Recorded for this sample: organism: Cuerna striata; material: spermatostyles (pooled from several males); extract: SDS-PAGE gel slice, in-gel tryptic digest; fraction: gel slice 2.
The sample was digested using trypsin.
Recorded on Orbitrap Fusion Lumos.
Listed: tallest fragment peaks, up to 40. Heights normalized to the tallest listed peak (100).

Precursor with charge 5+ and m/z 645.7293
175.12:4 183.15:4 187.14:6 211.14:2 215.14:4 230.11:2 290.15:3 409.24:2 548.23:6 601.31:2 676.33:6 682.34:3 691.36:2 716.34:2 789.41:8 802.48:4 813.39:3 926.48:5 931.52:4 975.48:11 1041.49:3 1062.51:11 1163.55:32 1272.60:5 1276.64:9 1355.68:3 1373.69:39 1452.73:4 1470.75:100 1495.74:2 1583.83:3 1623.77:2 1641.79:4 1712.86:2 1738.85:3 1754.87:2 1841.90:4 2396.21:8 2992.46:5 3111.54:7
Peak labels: y1 (175.12), y2 (290.15), y4 (548.23), y5 (676.33), y6 (789.41), y8 (975.48), y9 (1062.51), y10 (1163.55), y11 (1276.64), y12 (1373.69), y13 (1470.75), y14 (1583.83), y15 (1712.86), y16 (1841.90), y21 (2396.21), y27 (3111.54), b2 (215.14), b14 (1641.79), b15 (1754.87), b16++ (926.48), y12-H2O (1355.68), y13-H2O (1452.73), y26-H2O (2992.46), b13-NH3 (1495.74), b14-H2O (1623.77), a2 (187.14), int PI-CO (183.15), int PI (211.14), int TQ (230.11)
Call: LTQDENKPIDTKEELPPITSGELKEEDR [99%]
PTMs: none
Formula: C137H226N36O53
Monoisotopic mass: 3223.6096 Da
Precursor mass error: +0.2 ppm
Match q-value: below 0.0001
Protein match: Radial spoke head protein 9 homolog (g.28612, A0A1B6FI50)